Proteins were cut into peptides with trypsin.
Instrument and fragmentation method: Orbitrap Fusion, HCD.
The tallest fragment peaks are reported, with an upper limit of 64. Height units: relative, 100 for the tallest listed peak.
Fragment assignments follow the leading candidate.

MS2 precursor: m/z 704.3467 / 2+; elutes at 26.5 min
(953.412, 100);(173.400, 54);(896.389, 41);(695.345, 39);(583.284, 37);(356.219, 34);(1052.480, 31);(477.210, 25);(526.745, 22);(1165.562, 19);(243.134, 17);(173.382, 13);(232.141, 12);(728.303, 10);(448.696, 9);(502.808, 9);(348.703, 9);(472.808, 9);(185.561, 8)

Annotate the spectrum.
232.14: y2; 243.13: b2; 356.22: b3; 448.70: y8++; 477.21: y9++; 526.75: y10++; 583.28: y11++; 695.35: precursor-H2O++; 728.30: y6; 896.39: y8; 953.41: y9; 1052.48: y10; 1165.56: y11

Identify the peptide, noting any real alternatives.
#1 EILVGPAHEN(deam)DGR | strong, 90%

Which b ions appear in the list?
b2 and b3.

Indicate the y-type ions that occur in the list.
y2, y6, y8, y9, y10 and y11.

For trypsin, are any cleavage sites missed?
No site was missed.

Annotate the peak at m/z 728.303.
What appears at m/z 728.303 is y6, namely the last 6 residues (HENDGR), charge 1+.